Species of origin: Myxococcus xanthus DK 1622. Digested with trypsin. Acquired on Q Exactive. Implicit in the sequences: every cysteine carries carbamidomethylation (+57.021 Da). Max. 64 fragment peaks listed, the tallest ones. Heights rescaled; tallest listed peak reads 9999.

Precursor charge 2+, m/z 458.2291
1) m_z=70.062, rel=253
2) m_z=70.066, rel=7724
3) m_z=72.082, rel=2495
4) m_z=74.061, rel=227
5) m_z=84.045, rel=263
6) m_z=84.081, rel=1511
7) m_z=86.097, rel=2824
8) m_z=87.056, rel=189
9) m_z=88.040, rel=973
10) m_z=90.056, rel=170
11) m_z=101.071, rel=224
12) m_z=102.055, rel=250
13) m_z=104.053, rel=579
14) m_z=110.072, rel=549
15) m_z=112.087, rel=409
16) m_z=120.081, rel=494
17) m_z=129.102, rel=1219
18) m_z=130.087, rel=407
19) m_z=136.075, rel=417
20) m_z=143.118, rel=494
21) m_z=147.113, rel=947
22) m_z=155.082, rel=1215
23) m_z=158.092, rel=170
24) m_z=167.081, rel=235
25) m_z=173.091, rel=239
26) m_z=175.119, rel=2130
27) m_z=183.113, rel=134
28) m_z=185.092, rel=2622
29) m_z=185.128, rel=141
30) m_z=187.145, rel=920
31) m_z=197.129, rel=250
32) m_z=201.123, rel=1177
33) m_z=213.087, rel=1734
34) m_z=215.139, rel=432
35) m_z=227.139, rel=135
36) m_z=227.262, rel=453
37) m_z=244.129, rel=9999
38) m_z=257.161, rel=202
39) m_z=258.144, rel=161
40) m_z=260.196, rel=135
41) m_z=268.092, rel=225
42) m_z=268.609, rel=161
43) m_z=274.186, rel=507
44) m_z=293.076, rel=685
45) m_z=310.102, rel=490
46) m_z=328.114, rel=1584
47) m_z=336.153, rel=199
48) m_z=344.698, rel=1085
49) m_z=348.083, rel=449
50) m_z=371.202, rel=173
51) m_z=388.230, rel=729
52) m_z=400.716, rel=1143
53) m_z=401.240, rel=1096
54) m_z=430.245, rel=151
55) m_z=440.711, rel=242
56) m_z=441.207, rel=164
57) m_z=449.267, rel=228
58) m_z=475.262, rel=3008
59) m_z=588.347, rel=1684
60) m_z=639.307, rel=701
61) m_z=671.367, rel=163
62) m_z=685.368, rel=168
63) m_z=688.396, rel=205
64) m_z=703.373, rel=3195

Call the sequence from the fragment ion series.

The 2+ precursor ion, m/z 458.2291, has neutral mass 914.444 Da.

y series read C-terminus first; origin at water plus a proton (19.018):
y1 175.119: +156.101 = R
y2 274.186: +99.067 = V
y3 388.230: +114.044 = N
y4 475.262: +87.032 = S
y5 588.347: +113.085 = L/I
y6 703.373: +115.026 = D
MH+ exceeds the last y ion by 212.08, corresponding to a gap that may be D + P (this step gives no order)

We read the b series from the N-terminus, starting from a proton (1.007):
b2 213.087: +212.080 = a gap that may be D + P (this step gives no order)
b3 328.114: +115.027 = D

Combined: [gap 212.080]DLSNVR. These steps give only the mass of each gap. Each L may be isoleucine.

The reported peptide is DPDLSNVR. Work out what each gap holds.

The gap of 212.080 is DP, calculated 212.080.
Calculated mass 914.446 Da; observed 914.444 Da.

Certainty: 0.99
Labelled peaks: [(175.119, "y1+"), (274.186, "y2+"), (388.230, "y3+"), (475.262, "y4+"), (588.347, "y5+"), (703.373, "y6+"), (400.716, "y7++"), (213.087, "b2+"), (328.114, "b3+"), (158.092, "y1-NH3+"), (257.161, "y2-NH3+"), (371.202, "y3-NH3+"), (685.368, "y6-H2O+"), (310.102, "b3-H2O+"), (88.040, "a1+"), (185.092, "a2+"), (183.113, "LS-H2O internal"), (201.123, "LS internal"), (70.066, "P immonium"), (72.082, "V immonium"), (86.097, "L/I immonium"), (87.056, "N immonium"), (112.087, "R-NH3 immonium")]